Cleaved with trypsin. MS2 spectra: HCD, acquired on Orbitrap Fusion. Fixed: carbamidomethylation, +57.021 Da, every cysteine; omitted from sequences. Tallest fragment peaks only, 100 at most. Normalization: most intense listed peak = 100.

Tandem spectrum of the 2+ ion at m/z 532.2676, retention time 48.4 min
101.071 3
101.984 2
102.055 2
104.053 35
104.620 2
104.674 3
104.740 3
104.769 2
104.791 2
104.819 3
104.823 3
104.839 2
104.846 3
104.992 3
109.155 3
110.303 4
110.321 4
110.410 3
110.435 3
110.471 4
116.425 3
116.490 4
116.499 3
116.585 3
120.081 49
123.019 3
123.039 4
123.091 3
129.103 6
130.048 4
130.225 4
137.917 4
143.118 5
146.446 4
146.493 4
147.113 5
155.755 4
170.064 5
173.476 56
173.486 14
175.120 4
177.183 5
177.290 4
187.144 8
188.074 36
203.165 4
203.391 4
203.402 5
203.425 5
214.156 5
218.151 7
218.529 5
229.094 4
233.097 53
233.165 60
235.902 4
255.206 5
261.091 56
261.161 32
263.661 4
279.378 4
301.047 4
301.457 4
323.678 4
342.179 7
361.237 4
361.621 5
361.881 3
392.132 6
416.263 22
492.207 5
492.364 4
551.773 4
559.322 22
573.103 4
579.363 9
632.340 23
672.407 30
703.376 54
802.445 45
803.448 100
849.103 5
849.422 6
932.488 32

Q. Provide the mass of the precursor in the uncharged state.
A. The value is 1062.521 Da, the product of (m/z − 1.00728) and 2.

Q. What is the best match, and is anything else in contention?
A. MEMINNIAK, 99%

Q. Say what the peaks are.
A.
803.448  y7
261.091  b2
233.097  a2
104.053  imm M
932.488  y8
672.407  y6
559.322  y5
218.151  y2
342.179  INN internal
392.132  b3
129.103  y1-18
147.113  y1
102.055  imm E

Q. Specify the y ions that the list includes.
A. y1, y2, y5, y6, y7 and y8.

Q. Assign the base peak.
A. The m/z 803.448 peak is y7, meaning the last 7 residues (MINNIAK), charge 1+.

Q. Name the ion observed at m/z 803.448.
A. The peak at m/z 803.448 is assigned to y7, which represents the last 7 residues (MINNIAK), charge 1+.